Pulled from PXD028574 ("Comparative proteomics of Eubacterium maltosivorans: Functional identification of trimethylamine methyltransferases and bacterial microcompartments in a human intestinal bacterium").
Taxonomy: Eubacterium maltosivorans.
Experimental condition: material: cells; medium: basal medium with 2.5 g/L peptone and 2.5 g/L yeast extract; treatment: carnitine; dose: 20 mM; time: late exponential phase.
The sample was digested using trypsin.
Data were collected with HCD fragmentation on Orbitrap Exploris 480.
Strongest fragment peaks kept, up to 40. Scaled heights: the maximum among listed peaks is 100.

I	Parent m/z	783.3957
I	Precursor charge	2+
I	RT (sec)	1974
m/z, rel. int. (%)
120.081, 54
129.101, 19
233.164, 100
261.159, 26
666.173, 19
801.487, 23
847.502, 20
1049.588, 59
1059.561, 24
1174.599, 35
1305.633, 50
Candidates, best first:
1. FIMDEENVQSILK: 0.90
Modifications: none
Molecular formula: C69H112N16O23S
Precursor mass error: -2.5 ppm
Explained intensity: 77%
Bonds covered: 4 of 12
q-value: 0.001
Organism: Eubacterium maltosivorans
Observed mass: 1564.777 Da
Residues the ladder does not order: F1-I2, N7-K13
Fragment ions: Imm-F = 120.081; y1-18 = 129.101; a2 = 233.164; b2 = 261.159; y7 = 801.487; y9 = 1059.561; y10 = 1174.599; y11 = 1305.633